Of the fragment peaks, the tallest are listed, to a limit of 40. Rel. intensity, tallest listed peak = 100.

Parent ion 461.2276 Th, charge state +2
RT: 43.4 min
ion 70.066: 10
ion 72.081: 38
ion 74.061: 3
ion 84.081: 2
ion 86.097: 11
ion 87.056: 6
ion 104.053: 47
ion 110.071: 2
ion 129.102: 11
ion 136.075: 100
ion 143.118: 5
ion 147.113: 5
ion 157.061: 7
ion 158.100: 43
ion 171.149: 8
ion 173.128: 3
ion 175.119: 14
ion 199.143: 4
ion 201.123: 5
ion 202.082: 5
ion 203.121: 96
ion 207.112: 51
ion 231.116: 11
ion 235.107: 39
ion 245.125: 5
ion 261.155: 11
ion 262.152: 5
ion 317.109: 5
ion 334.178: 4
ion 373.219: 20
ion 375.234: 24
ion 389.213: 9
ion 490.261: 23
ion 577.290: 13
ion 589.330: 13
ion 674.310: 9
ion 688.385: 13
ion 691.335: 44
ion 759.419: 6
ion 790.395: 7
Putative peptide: MVNSDLSR [firm]
Formula: C36H64N12O14S | Bonds covered: 6 of 7 | Source protein: Large ribosomal subunit protein uL4 C-terminal domain-containing protein (LOC100779764, I1LZ03)
Peak assignments:
m/z 72.081: imm. V
m/z 86.097: imm. L/I
m/z 87.056: imm. N
m/z 104.053: imm. M
m/z 173.128: int LS-CO
m/z 175.119: y1
m/z 201.123: int LS
m/z 202.082: int NS
m/z 203.121: a2
m/z 231.116: b2
m/z 245.125: y2-NH3
m/z 262.152: y2
m/z 317.109: int NSD
m/z 375.234: y3
m/z 490.261: y4
m/z 577.290: y5
m/z 674.310: y6-NH3
m/z 691.335: y6

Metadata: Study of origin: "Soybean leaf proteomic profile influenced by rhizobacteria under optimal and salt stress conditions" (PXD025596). Sample from Glycine max. Recorded for this sample: material: leaf; setting: growth chamber, vermiculite; time: 28 days after planting. Protein cleavage by trypsin. Recorded on Q Exactive HF.